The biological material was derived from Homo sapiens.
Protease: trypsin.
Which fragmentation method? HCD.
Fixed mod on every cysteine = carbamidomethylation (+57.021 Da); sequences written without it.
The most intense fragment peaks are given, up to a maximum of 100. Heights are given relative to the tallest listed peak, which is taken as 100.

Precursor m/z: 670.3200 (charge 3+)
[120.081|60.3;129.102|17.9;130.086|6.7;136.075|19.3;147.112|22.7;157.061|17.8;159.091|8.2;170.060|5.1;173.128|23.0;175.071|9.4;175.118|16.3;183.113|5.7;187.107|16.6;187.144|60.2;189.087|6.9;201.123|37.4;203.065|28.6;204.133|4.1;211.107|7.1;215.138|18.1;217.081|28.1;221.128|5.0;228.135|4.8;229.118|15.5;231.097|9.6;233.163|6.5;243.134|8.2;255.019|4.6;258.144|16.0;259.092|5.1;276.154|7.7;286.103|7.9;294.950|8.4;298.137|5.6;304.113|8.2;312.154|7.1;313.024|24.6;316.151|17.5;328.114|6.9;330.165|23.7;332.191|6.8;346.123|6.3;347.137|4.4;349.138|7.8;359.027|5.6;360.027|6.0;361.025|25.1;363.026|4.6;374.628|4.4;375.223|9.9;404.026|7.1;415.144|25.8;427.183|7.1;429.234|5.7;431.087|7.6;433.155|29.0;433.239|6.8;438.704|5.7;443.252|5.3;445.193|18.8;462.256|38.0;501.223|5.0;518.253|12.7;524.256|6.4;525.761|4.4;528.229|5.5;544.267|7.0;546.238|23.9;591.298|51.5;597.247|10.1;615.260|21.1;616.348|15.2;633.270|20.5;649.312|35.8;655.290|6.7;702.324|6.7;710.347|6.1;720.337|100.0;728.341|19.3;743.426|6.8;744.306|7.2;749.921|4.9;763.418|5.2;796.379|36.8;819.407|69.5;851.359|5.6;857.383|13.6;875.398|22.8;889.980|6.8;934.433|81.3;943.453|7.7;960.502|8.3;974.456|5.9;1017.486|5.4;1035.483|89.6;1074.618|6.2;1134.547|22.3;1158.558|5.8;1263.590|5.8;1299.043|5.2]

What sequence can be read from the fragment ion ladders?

Charge 3+ and m/z 670.3200 put the neutral mass of the precursor at 2007.938 Da.

y series read C-terminus first; origin at water plus a proton (19.018):
y1 147.112: +128.094 = K
y2 276.154: +129.042 = E
y3 375.223: +99.069 = V
y4 462.256: +87.033 = S
y5 591.298: +129.042 = E
y6 720.337: +129.039 = E
y7 819.407: +99.070 = V
y8 934.433: +115.026 = D
y9 1035.483: +101.050 = T
y10 1134.547: +99.064 = V
y11 1263.590: +129.043 = E
Going from the last y ion to the whole peptide (MH+): 745.36 = an unread stretch

Start at 1.007 (a proton) and follow the b series from the N-terminus:
b2 203.065: +202.058 = a gap that may be A + M, or D + S (this step gives no order)
b3 304.113: +101.048 = T
b4 433.155: +129.042 = E
b5 546.238: +113.083 = L/I
b6 633.270: +87.032 = S
b8 875.398: +242.128 = a gap that may be E + L/I, or K + N (this step gives no order)
b9 974.456: +99.058 = V

Given the precursor mass, the b ion at 633.270 and the y ion at 1263.590 break bonds that are 113.09 apart: L/I

Together the steps give [202.058]TELSLEVTDVEESVEK, with each open stretch written as its mass. I and L are not distinguished.

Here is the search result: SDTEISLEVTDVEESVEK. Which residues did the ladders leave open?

The gap of 202.058 is SD, calculated 202.059.
Its calculated mass is 2007.937 Da, and the precursor gives 2007.938.

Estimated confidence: almost certain, 99%
Peaks accounted for:
- 720.337: y6
- 1035.483: y9
- 934.433: y8
- 819.407: y7
- 591.298: y5
- 462.256: y4
- 201.123: internal IS
- 433.155: b4
- 203.065: b2
- 217.081: internal DT
- 415.144: b4-H2O
- 546.238: b5
- 330.165: internal EIS
- 173.128: internal IS-CO
- 875.398: b8
- 147.112: y1
- 1134.547: y10
- 615.260: b6-H2O
- 633.270: b6
- 728.341: b7-H2O
- 445.193: internal EVTD
- 215.138: internal EI-CO
- 129.102: y1-H2O
- 316.151: internal VTD
- 187.107: internal SV
- 258.144: y2-H2O
- 229.118: internal EV
- 857.383: b8-H2O
- 375.223: y3
- 231.097: internal TE
- 175.071: a2
- 243.134: internal EI
- 304.113: b3
- 286.103: b3-H2O
- 276.154: y2
- 312.154: internal EIS-H2O
- 211.107: internal EV-H2O
- 189.087: internal DT-CO
- 328.114: internal DTE-H2O
- 702.324: y6-H2O
- 130.086: y1-NH3
- 346.123: internal DTE
- 974.456: b9
- 1263.590: y11
- 429.234: internal SLEV
- 183.113: internal IS-H2O
- 298.137: internal VTD-H2O
- 528.229: b5-H2O
- 259.092: internal EE